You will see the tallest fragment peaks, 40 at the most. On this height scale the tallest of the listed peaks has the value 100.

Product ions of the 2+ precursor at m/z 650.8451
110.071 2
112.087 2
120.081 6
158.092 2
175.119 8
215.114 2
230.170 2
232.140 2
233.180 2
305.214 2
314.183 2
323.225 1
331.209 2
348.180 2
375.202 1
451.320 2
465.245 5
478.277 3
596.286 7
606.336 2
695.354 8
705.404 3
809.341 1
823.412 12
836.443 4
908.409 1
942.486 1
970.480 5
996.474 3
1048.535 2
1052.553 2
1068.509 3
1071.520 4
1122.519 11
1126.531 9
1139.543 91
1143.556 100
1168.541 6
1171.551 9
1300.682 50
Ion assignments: 175.12 is y1 +R; 232.14 is y2 +G; 331.21 is y3 +V; 478.28 is y4 +F; 606.34 is y5 +Q; 705.40 is y6 +V; 836.44 is y7 +M; 465.25 is b1 +[TMTpro]-C[Carbamidomethyl]; 596.29 is b2 +M; 695.35 is b3 +V; 823.41 is b4 +Q; 970.48 is b5 +F; 158.09 is y1-NH3; 215.11 is y2-NH3; 314.18 is y3-NH3; 942.49 is a5; 1300.68 is precursor; 112.09 is imm. R-NH3; 120.08 is imm. F; 305.21 is whole tag
Putative IDs:
1. [TMTpro]-C[Carbamidomethyl]MVQFVGR - 99%
Molecular formula: C50[13C]7H94N14[15N]2O14S2 | Calculated mass: 1299.6752 Da | Precursor error: +0.3 ppm | Bonds covered: 7 of 7 | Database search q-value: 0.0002 | Protein match: Mitochondrial carrier homolog 1 (Mtch1, B0BN30) | Location: 222-229 | Observed mass: 1299.676 Da | Residues the ladder does not order: none

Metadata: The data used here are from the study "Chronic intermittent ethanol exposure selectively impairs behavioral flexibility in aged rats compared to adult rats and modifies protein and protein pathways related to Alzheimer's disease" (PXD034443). This sample is of Rattus norvegicus origin. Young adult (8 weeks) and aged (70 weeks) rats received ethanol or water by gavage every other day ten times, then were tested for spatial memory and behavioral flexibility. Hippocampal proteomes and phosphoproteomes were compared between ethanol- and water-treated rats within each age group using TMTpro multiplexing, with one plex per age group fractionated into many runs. The sample: material: hippocampus; time: aged (70 weeks old at start); tmt mix: ethanol gavage and water gavage rats; fraction: 11. Digestion: trypsin. The mass spectrometer used for acquisition was Q Exactive HF.